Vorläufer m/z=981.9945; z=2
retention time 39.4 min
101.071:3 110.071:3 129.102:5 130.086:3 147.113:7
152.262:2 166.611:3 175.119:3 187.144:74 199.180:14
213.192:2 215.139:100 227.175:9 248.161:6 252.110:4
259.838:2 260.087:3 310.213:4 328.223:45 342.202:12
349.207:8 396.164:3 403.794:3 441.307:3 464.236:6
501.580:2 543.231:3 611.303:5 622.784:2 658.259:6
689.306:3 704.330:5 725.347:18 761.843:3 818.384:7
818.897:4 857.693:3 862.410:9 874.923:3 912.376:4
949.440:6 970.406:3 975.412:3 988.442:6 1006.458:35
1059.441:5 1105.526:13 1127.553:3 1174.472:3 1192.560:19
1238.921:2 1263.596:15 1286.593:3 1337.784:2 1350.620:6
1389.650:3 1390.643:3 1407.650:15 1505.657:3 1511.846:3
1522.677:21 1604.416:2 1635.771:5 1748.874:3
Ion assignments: {"y1": 147.113, "y2": 248.161, "y3": 349.207, "y4": 464.236, "y5": 611.303, "y6": 725.347, "y7": 862.410, "y8": 949.440, "y9": 1006.458, "y10": 1105.526, "y11": 1192.560, "y12": 1263.596, "y13": 1350.620, "y14": 1407.650, "y14++": 704.330, "y15": 1522.677, "y15++": 761.843, "y16": 1635.771, "y16++": 818.384, "y17++": 874.923, "b2": 215.139, "b3": 328.223, "b4": 441.307, "y1-H2O": 129.102, "y1-NH3": 130.086, "y9-H2O": 988.442, "y14-H2O": 1389.650, "y15-NH3": 1505.657, "b3-H2O": 310.213, "a2": 187.144, "int IL-CO": 199.180, "int IL": 227.175, "int HN": 252.110, "int DGS": 260.087, "int LLD": 342.202, "int GSHN": 396.164, "imm H": 110.071, "y14-H2O 13C": 1390.643}
Leading candidate: TILLDGSASVGSHNFDTTK
Certainty: 99%
PTMs: none | Theoretical neutral mass: 1961.9694 Da | Explained intensity: 87% | Bond coverage: 17 of 18 | Protein match: Collagen alpha-1(VI) chain (COL6A1, P12109) | Position in protein: 831-849

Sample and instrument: Sample from Homo sapiens. Recorded for this sample: clinical group: histologically normal; time: adult; material: lung; extract: basic reversed-phase peptide fractionation; method: basic reversed-phase fractionation, LTQ Orbitrap Velos; fraction: 21. The data were collected using HCD fragmentation.